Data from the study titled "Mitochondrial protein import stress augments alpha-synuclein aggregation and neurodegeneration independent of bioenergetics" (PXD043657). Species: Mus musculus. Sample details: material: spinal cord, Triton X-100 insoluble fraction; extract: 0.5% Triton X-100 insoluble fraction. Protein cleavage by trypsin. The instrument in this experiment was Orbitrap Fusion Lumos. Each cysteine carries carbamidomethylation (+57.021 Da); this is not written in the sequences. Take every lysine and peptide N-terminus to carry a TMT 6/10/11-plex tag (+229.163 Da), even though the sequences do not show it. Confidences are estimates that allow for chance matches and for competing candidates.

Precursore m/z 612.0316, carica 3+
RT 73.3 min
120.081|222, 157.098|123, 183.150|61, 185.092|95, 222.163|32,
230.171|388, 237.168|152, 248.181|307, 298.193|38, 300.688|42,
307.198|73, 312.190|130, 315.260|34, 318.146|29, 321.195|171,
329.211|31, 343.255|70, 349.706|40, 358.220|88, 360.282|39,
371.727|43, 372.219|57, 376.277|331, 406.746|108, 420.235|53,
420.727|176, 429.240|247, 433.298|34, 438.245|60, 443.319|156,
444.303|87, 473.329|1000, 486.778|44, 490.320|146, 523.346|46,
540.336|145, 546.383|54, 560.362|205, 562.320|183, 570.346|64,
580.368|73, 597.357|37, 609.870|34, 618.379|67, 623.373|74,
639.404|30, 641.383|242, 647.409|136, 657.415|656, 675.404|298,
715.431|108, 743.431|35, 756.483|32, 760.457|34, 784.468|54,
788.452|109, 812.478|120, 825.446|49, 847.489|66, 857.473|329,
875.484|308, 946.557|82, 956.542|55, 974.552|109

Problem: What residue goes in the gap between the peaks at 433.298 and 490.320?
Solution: The difference is 57.022, which corresponds to glycine (G), residue mass 57.021.

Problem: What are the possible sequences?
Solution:
  GFAGLHPIPPQGGK (0.99)

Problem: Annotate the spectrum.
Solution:
120.081  F immonium
230.171  intact tag
349.706  y5-NH3^2+
358.220  y5^2+
376.277  y1
406.746  y6^2+
433.298  y2
490.320  y3
562.320  b4
618.379  y4
647.409  a5
675.404  b5
715.431  y5
812.478  y6

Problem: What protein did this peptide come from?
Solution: Constitutive coactivator of PPAR-gamma-like protein 2 (Fam120c, Q8C3F2), residues 939 to 952.